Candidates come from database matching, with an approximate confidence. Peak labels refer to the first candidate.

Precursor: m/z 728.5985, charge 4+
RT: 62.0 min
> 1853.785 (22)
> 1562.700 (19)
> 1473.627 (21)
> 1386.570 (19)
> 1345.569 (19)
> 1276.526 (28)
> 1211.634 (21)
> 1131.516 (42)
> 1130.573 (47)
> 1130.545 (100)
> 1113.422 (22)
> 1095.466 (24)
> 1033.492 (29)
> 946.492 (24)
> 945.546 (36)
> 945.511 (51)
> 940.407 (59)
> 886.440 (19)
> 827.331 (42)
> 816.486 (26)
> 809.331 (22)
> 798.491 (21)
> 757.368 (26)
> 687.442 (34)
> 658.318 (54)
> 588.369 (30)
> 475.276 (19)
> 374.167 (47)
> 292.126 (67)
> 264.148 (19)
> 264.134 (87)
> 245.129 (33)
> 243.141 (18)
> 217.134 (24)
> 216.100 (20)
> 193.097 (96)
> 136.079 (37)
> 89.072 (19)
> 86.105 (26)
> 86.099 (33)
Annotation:
  86.099 imm L/I
  193.097 a1
  264.134 a2
  292.126 b2
  475.276 y4
  588.369 y5
  687.442 y6
  816.486 y7
  945.511 y8
  1386.570 b12-H2O
  1853.785 b16
Possible identities:
- [+57.0215]-YAPLSDEHTTMTYSQALEEVLNTLK | 35%
Neutral mass: 2910.365 Da

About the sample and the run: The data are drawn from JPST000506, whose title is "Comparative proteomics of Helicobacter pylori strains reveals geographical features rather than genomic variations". The sample: organism: Helicobacter pylori. Protease: trypsin.